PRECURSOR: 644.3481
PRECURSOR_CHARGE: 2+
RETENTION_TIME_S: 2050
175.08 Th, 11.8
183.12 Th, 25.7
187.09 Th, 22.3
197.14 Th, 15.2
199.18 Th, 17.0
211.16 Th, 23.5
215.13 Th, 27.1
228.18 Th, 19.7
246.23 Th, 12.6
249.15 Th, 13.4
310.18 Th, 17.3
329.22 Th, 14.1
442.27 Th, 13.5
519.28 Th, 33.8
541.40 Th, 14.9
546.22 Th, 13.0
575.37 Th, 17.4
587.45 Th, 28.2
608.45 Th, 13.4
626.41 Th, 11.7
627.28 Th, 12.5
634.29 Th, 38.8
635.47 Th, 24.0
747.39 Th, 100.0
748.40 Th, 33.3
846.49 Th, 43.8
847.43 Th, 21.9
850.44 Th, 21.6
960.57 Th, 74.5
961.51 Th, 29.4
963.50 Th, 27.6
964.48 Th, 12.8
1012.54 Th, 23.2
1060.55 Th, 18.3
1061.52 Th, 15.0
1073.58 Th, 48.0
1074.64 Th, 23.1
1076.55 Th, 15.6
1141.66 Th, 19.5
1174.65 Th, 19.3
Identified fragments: 175.08: y1 | 519.28: y4 | 634.29: y5 | 747.39: y6 | 846.49: y7 | 960.57: y8 | 1073.58: y9 | 1174.65: y10 | 215.13: b2 | 442.27: b4 | 541.40: b5 | 197.14: b2-H2O | 310.18: b3-H2O | 187.09: a2 | 626.41: a6 | 748.40: y6 iso1 | 847.43: y7 iso1 | 961.51: y8 iso1 | 1074.64: y9 iso1
Peptide call: LTLNVLDQSER [almost certain]
Mods: none | Formula: C54H94N16O20 | Calculated monoisotopic mass: 1286.6830 Da | Cleavages seen: 8 of 10 | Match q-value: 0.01

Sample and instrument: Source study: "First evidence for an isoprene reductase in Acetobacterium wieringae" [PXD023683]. Sample details: organism: enrichment culture (Acetobacterium wieringae and Comamonas sp.); material: cells; medium: H2/bicarbonate minimal medium; treatment: no isoprene; time: 10 days. Proteins were subjected to digestion with trypsin. Precursors were fragmented using HCD; instrument: Orbitrap Fusion Lumos. Fragment m/z values are accurate only to about 0.5.